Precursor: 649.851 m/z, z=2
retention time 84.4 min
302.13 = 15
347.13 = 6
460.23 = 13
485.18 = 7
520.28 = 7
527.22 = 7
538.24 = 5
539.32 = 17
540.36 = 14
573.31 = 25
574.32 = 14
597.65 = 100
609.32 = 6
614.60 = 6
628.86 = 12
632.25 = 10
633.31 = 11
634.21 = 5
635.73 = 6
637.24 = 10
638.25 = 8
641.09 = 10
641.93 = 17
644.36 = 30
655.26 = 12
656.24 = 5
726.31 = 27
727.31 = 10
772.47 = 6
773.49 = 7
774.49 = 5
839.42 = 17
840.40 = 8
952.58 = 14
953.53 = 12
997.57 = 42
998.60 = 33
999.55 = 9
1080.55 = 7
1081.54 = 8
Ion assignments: {"y4": 347.13, "y5 +L": 460.23, "y6 +I": 573.31, "y7 +A": 644.36, "y9 +GA": 772.47, "y11 +PQ": 997.57, "b3 +SDV": 302.13, "b5 +PQ": 527.22, "b7 +GA": 655.26, "b8 +A": 726.31, "b9 +I": 839.42, "b10 +L": 952.58, "b12 +GA": 1080.55, "b7-H2O": 637.24, "prec-H2O(2+)": 641.09, "b7 13C": 656.24, "b8 13C": 727.31, "b9 13C": 840.40, "y11 13C": 998.60}
Best hit: SDVPQGAAILGAIS [0.99]
Modified residues: none; Chemical formula: C56H95N15O20; Calculated mass: 1297.6878 Da; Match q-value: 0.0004; Termini: one end was not made by the enzyme; Residues the ladder does not order: S1-V3, P4-Q5, G6-A7, G11-A12, I13-S14

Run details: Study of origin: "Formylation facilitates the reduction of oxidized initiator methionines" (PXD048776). The sample was prepared from Escherichia coli. Sample details: method: C18 nanoLC, Orbitrap Fusion Lumos, positive mode, DDA CID. The peptides come from proteins digested with trypsin. Precursor fragmentation: CID. Expect fragment mass errors of up to 0.5 m/z.